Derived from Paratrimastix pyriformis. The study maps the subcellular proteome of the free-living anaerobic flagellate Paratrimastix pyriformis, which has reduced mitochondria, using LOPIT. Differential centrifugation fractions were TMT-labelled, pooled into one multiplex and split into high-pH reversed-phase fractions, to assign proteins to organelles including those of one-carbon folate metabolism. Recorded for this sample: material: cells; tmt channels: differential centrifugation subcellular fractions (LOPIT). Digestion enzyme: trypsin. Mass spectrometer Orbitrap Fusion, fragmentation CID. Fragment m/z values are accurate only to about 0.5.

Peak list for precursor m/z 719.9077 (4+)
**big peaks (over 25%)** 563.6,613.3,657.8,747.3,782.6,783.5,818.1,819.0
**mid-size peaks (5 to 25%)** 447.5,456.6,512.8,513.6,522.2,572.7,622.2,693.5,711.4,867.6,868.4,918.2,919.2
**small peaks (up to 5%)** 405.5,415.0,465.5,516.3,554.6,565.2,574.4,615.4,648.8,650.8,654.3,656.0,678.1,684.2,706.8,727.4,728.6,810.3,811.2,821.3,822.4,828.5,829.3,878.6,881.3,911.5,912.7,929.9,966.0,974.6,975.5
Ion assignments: 747.3 y14^2, 782.6 y15^2 +A, 818.1 y16^2 +A, 867.6 y17^2 +V, 918.2 y18^2 +T, 727.4 b5, 622.2 b10^2, 911.5 b7-18, 572.7 b9^2 or y17-18^3, 728.6 b5 iso1
Peptide: [TMT6plex]-VTALITTLTVAAPDQATVAALQDAHR
Est. probability: 0.90
Chemical formula: C123[13C]4H215N34[15N]O40 | Calculated monoisotopic mass: 2875.5970 Da | Explained intensity: 39% | Protein match: tRNA (Guanine-N(7)-)-methyltransferase subunit TRM82 (PAPYR_9392, A0ABQ8U8L1) | Protein positions: 537-562